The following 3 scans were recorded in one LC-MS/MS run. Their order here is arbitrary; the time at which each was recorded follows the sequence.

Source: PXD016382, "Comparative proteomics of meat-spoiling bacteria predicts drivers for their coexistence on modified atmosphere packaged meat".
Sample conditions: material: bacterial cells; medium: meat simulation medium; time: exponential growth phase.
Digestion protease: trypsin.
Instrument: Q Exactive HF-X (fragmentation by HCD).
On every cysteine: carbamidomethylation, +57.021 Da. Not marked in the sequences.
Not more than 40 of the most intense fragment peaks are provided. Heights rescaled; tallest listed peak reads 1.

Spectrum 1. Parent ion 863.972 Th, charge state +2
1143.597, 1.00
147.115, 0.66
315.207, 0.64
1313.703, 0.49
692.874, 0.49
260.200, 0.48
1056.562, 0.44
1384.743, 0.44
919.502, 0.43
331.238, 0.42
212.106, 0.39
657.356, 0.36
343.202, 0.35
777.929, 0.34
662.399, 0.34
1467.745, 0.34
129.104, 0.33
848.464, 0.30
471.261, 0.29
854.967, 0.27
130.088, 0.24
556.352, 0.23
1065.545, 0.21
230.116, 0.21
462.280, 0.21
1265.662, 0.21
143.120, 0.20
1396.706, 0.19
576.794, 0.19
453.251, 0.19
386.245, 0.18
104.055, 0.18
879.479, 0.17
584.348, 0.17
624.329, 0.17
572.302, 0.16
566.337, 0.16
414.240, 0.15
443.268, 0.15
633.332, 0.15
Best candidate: ATGIAGISHAADSLMAIK
Match confidence: very strong, 99%
Next best: n/a
Matched peaks: [(1143.597, "y11+"), (147.115, "y1+"), (315.207, "a4+"), (1313.703, "y13+"), (692.874, "y14++"), (260.200, "y2+"), (1056.562, "y10+"), (1384.743, "y14+"), (919.502, "y9+"), (331.238, "y3+"), (212.106, "b3-H2O+"), (657.356, "y13++"), (343.202, "b4+"), (777.929, "y16++"), (662.399, "y6+"), (1467.745, "b16+"), (129.104, "y1-H2O+"), (848.464, "y8+"), (471.261, "b6+"), (854.967, "parent-H2O++"), (130.088, "y1-NH3+"), (556.352, "a7+"), (1065.545, "b12+"), (230.116, "b3+"), (462.280, "y4+"), (1265.662, "b14+"), (1396.706, "b15+"), (576.794, "b13++"), (453.251, "b6-H2O+"), (386.245, "a5+"), (104.055, "imm(M)"), (879.479, "b10+"), (584.348, "b7+"), (624.329, "b14-H2O++"), (572.302, "y11++"), (566.337, "b7-H2O+"), (414.240, "b5+"), (443.268, "a6+"), (633.332, "b14++")]
Elution time: 59.0 minutes

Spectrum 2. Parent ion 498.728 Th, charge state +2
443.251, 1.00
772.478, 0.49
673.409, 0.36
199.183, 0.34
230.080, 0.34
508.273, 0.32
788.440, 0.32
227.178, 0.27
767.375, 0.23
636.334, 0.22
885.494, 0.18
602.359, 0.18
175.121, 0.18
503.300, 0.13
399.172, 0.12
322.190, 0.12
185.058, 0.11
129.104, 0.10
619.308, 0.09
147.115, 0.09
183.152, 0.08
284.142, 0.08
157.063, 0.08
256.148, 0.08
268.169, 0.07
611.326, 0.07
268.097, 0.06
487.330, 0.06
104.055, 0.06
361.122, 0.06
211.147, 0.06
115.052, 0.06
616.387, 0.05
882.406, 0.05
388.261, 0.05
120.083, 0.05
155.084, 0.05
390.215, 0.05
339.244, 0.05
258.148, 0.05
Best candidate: NN[+0.9840]MQWFR
Match confidence: strong, 95%
Next best: N[+0.9840]NMQWFR [very weak, 5%]
Matched peaks, taking the likeliest candidate: [(230.080, "b2+"), (508.273, "y3+"), (767.375, "y5+"), (636.334, "y4+"), (175.121, "y1+"), (322.190, "y2+"), (619.308, "y4-NH3+"), (104.055, "imm(M)"), (361.122, "b3+"), (882.406, "y6+"), (120.083, "imm(F)")]
Elution time: 51.0 minutes

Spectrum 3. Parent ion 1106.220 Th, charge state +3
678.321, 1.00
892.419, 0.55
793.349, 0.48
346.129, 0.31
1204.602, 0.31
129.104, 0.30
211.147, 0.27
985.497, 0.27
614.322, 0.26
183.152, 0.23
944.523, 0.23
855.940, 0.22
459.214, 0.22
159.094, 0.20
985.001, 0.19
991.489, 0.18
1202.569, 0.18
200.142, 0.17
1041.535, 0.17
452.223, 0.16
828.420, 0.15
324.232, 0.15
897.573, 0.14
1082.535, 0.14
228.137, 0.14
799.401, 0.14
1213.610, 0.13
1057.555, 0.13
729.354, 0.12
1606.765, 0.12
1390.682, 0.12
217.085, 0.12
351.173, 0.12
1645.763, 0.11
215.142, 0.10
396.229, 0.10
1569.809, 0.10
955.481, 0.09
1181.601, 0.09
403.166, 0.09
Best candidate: TN[+0.9840]EIKPSGTGESPLANISEWVNVVDPETGM[+15.9949]K
Match confidence: strong, 95%
Next best: n/a
Matched peaks: [(678.321, "y6+"), (892.419, "y8+"), (793.349, "y7+"), (346.129, "b3+"), (1204.602, "y11+"), (129.104, "y1-H2O+"), (211.147, "internal PL"), (614.322, "y6-CH4SO+"), (183.152, "internal PL-CO"), (855.940, "b17++"), (459.214, "b4+"), (159.094, "imm(W)"), (991.489, "y9+"), (1202.569, "b12+"), (200.142, "internal NI-CO"), (1041.535, "y10-CH4SO+"), (452.223, "y4+"), (828.420, "b8+"), (228.137, "internal NI"), (799.401, "b16++"), (729.354, "y7-CH4SO+"), (1606.765, "y14+"), (1390.682, "y12+"), (217.085, "b2+"), (351.173, "y3+"), (396.229, "internal PLAN"), (403.166, "internal SEW")]
Elution time: 62.3 minutes